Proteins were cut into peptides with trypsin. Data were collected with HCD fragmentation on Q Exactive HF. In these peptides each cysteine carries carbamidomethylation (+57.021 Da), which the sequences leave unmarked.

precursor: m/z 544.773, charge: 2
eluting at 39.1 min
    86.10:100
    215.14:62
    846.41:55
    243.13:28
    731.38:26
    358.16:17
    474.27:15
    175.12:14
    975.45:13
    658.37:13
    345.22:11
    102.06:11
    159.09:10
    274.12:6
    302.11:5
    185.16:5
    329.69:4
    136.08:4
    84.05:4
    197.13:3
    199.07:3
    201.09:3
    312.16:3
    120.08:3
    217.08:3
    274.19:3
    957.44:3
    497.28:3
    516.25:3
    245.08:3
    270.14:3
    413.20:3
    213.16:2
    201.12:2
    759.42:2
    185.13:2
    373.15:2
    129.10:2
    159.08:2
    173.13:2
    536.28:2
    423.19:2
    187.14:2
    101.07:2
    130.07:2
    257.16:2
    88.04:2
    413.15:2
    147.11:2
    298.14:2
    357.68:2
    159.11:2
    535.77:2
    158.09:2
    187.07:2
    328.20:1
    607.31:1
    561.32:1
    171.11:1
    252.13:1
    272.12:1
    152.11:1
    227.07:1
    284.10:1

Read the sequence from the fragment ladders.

At charge 2+, a precursor m/z of 544.773 gives a neutral mass of 1087.531 Da.

Start at 19.018 (water plus a proton) and follow the y series from the C-terminus:
y1 175.12: +156.10 = R
y2 274.19: +99.07 = V
y3 345.22: +71.03 = A
y4 474.27: +129.05 = E
y6 731.38: +257.11 = a gap, perhaps A + W, or E + Q
y7 846.41: +115.03 = D
y8 975.45: +129.04 = E
Beyond the last y ion, up to the whole peptide (MH+): 113.09 = L/I

The b-ion series, read from the N-terminus, with a start of 1.007 (one proton):
b2 243.13: +242.12 = a gap, perhaps E + L/I, or K + N
b3 358.16: +115.03 = D

These steps get as far as LED<gap 257.11>EAVR, leaving the gaps open. I and L are not distinguished.

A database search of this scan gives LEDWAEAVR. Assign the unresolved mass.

257.11 Da is WA, whose residues add up to 257.116.
The peptide's calculated mass is 1087.530 Da.

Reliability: 99%
Ions assigned: immonium E-H2O 84.05, immonium L/I 86.10, immonium D 88.04, immonium E 102.06, y1-NH3 158.09, immonium W 159.09, int(AV) 171.11, y1 175.12, int(AE) 201.09, a2 215.14, int(ED-CO) 217.08, int(ED-H2O) 227.07, b2 243.13, int(ED) 245.08, y2-NH3 257.16, int(AEA) 272.12, int(DW-CO) 274.12, y2 274.19, int(DW) 302.11, y3-NH3 328.20, y3 345.22, y6-NH3++ 357.68, b3 358.16, int(DWA) 373.15, y4 474.27, parent-H2O++ 535.77, y6 731.38, y7 846.41, y8-H2O 957.44, y8 975.45